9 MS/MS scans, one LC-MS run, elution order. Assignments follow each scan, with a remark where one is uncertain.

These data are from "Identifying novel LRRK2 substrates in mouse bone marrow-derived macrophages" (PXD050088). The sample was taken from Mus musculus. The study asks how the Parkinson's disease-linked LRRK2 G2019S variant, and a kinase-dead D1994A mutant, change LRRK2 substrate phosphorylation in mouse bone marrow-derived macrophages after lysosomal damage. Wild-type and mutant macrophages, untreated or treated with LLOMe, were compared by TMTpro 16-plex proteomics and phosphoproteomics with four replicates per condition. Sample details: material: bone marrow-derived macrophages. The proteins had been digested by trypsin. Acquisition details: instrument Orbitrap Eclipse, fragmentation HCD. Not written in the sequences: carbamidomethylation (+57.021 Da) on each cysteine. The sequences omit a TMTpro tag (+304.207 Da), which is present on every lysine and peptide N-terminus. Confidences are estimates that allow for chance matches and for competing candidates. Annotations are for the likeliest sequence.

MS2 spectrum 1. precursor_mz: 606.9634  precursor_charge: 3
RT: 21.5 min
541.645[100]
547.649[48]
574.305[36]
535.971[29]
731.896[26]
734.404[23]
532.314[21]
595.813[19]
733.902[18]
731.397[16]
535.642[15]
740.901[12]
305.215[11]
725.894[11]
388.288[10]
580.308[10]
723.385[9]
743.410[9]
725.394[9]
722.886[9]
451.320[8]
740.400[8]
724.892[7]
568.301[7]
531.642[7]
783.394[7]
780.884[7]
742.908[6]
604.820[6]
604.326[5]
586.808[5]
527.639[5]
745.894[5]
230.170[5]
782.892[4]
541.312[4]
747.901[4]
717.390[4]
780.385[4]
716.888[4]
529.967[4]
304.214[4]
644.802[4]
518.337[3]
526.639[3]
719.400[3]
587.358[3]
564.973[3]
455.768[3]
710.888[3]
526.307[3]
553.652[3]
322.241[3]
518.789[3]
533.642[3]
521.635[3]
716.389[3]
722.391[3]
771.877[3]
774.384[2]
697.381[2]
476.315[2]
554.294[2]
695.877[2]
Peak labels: 574.305 precursor-H3PO4+++, 305.215 intact tag, 451.320 y1, 304.214 y2++, 518.337 b2, 587.358 b3-H3PO4, 455.768 y5++, 518.789 y7-H3PO4++
Peptide matches:
1. GRS(ph)GS(ph)SSERK | low, 60%
2. GRS(ph)GSSS(ph)ERK | very low, 15%
3. GRS(ph)GSS(ph)SERK | very low, 10%

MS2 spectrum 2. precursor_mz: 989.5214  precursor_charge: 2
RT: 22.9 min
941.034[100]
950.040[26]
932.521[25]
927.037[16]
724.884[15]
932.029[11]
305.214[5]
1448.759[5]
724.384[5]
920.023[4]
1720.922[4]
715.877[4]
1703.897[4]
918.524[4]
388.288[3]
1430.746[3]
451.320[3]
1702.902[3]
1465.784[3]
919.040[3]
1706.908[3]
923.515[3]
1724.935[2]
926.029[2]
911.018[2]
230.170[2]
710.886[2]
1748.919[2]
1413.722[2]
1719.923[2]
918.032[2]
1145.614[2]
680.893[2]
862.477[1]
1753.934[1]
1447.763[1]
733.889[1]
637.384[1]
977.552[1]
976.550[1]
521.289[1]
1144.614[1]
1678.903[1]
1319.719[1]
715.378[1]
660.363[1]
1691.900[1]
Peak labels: 305.214 intact tag, 451.320 y1, 1145.614 b8-H3PO4 isotope, 862.477 b5, 637.384 y3, 521.289 b2, 1144.614 b8-H3PO4, 715.378 b11-H3PO4++
Peptide matches:
1. SEQGRRGS(ph)VGEK | fairly high, 90%

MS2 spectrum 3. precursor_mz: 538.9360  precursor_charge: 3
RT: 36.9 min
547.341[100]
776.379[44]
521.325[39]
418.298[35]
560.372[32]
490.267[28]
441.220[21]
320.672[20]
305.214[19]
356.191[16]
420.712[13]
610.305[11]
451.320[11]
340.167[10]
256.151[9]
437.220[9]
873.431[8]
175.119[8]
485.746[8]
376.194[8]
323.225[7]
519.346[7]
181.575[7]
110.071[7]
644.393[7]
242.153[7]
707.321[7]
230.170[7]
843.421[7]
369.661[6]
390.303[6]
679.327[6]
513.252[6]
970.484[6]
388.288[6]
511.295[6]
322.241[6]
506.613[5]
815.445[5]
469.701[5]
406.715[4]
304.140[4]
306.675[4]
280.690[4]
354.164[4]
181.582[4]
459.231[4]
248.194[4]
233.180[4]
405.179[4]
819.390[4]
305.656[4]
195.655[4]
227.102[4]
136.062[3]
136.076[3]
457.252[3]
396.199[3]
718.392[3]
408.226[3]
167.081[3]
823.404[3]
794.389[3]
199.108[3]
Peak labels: 547.341 b2, 776.379 y7-H3PO4, 418.298 b1, 305.214 intact tag, 610.305 y5, 340.167 y6-H3PO4++, 437.220 y8-H3PO4++, 873.431 y8-H3PO4, 175.119 y1, 485.746 y9-H3PO4++, 376.194 y3, 519.346 a2, 110.071 imm. H, 644.393 b3, 390.303 a1, 679.327 y6-H3PO4, 513.252 y4, 970.484 y9-H3PO4, 305.656 y5++, 227.102 internal EP, 199.108 internal EP-CO
Peptide matches:
1. LEPPPS(ph)PHSNR | high, 99%

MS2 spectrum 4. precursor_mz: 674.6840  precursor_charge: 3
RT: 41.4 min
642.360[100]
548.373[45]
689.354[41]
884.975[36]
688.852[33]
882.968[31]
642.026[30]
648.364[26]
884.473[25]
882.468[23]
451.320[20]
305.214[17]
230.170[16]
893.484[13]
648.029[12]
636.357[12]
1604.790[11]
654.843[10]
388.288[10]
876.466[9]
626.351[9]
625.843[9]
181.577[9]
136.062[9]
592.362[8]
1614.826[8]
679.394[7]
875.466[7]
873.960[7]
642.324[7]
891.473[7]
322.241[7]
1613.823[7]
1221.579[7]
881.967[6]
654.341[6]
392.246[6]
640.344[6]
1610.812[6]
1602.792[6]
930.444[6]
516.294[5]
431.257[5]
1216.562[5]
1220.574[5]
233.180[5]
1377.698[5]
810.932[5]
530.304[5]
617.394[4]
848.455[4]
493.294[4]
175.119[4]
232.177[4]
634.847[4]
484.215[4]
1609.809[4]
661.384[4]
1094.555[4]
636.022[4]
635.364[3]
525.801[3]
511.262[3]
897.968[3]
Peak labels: 548.373 y2, 689.354 b10-H3PO4++ isotope, 688.852 b10-H3PO4++, 642.026 precursor-H3PO4+++, 451.320 y1, 305.214 intact tag, 893.484 b6, 654.843 b9++ isotope, 592.362 b3, 679.394 b4, 654.341 b9++, 392.246 b1, 516.294 b7-H2O++, 617.394 y3-H3PO4, 493.294 b2, 661.384 b4-H2O
Peptide matches:
1. STVSVDREES(ph)PK | high, 99%

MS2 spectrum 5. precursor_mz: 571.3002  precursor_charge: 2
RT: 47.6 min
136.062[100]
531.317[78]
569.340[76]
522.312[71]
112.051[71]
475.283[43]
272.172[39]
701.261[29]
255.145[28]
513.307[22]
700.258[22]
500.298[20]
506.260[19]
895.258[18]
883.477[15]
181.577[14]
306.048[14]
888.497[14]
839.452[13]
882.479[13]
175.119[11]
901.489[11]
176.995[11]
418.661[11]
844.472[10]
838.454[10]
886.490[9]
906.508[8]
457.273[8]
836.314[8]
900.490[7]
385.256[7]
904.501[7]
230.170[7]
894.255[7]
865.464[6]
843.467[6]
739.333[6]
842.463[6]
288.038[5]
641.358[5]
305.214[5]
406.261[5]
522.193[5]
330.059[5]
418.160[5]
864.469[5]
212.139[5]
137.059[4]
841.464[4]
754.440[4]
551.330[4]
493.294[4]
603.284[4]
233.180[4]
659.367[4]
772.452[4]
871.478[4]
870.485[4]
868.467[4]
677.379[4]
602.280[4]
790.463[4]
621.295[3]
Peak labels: 569.340 y5, 522.312 precursor-H3PO4++, 475.283 b2-H3PO4, 272.172 y2, 255.145 y2-NH3, 175.119 y1, 385.256 y3, 739.333 b4-H2O, 305.214 intact tag, 406.261 b1, 551.330 y5-H2O, 659.367 b4-H3PO4, 772.452 b5-H3PO4
Peptide matches:
1. TS(ph)PSLPR | high, 99%

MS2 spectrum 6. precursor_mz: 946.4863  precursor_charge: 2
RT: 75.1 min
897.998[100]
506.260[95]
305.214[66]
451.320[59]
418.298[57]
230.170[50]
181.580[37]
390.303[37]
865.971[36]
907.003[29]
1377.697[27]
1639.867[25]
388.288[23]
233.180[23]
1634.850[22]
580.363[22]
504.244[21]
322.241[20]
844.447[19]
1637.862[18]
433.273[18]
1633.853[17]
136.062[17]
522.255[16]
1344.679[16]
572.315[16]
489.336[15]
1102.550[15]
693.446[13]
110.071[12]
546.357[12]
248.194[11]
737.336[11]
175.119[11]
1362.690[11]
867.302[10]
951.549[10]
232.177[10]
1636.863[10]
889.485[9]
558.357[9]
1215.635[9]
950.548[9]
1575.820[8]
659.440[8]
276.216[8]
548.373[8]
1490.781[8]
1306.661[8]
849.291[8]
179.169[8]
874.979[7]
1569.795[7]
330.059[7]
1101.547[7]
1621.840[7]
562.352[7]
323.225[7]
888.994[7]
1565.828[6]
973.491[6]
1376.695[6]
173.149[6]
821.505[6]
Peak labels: 305.214 intact tag, 451.320 y1, 418.298 b1, 390.303 a1, 580.363 y2, 844.447 b6-H3PO4, 489.336 b2, 693.446 y3, 951.549 y5 isotope, 558.357 b3-H3PO4, 950.548 y5, 1101.547 b8-H3PO4, 562.352 y2-H2O, 973.491 b7-H3PO4, 1376.695 y10-H3PO4, 821.505 y4
Peptide matches:
1. IAS(ph)NGDEQLEK | high, 99%

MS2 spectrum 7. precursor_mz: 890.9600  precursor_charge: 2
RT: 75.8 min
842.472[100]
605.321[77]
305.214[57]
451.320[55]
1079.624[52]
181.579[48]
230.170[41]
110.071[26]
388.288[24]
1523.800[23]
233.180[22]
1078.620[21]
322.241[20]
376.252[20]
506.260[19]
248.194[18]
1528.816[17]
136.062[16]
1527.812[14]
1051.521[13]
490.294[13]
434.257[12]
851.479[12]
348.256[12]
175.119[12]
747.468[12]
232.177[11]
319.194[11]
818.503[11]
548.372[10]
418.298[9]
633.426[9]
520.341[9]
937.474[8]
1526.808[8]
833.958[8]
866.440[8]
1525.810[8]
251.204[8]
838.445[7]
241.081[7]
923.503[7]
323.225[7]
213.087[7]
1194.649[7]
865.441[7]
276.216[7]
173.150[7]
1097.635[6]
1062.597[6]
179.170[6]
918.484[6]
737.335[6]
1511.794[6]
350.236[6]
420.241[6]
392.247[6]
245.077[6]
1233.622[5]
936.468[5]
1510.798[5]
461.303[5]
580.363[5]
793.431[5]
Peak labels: 605.321 b3, 305.214 intact tag, 451.320 y1, 1078.620 y7-H3PO4, 376.252 b1, 490.294 b2, 348.256 a1, 747.468 y4-H3PO4, 818.503 y5-H3PO4, 633.426 y3-H3PO4, 520.341 y2-H3PO4, 865.441 b5, 936.468 b6
Peptide matches:
1. ANDPYANLS(ph)K | high, 99%

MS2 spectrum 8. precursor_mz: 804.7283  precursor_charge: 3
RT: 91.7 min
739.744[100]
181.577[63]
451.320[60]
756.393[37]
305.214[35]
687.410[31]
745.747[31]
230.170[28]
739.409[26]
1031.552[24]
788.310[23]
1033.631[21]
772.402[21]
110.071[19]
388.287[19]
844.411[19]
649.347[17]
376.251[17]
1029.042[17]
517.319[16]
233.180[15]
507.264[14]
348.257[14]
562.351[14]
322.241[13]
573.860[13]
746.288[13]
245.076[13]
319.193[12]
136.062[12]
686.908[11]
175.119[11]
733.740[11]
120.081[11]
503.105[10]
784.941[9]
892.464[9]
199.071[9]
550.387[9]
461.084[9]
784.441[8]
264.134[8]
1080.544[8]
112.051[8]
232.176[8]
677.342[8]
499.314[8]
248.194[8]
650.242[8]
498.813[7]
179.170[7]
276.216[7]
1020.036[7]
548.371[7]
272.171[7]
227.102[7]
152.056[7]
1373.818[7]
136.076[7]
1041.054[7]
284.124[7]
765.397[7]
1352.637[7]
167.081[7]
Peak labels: 451.320 y1, 305.214 intact tag, 1033.631 y6, 649.347 b4, 376.251 b1, 517.319 y6++, 348.257 a1, 573.860 y7++, 686.908 y9++
Peptide matches:
1. ATGDGS(ph)S(ph)PELPSLERK | fairly high, 90%

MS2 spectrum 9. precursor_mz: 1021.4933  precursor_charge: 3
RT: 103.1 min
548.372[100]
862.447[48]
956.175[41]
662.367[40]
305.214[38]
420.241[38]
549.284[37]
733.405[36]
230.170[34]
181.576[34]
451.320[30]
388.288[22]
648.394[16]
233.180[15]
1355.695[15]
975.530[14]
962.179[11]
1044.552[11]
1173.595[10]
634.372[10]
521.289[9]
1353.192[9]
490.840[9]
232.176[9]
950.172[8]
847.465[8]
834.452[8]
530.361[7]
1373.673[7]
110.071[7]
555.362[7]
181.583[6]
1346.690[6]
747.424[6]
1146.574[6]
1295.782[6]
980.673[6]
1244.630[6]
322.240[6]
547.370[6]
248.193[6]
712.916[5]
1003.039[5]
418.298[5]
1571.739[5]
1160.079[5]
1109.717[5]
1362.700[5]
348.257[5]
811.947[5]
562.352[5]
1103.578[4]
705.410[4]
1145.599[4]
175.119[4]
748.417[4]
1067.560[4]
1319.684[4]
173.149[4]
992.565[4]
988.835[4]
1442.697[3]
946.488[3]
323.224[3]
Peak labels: 548.372 y2, 862.447 b5, 662.367 b3, 305.214 intact tag, 420.241 b1, 549.284 b2, 733.405 b4, 451.320 y1, 648.394 y6++, 975.530 b6, 1044.552 b7-H3PO4, 1173.595 b8-H3PO4, 634.372 a3, 521.289 a2, 490.840 y3++, 847.465 y10-H3PO4++, 834.452 a5, 530.361 y2-H2O, 1373.673 b10-H3PO4, 555.362 y4++, 747.424 y8-H3PO4++, 1295.782 y6, 980.673 y3, 1244.630 b9-H3PO4, 712.916 y7++, 1109.717 y4, 811.947 y9-H3PO4++, 562.352 internal EK, 705.410 a4, 748.417 internal GEEK, 988.835 precursor-H3PO4+++
Peptide matches:
1. DELAELS(ph)EAES(ph)EGEEKPK | high, 99%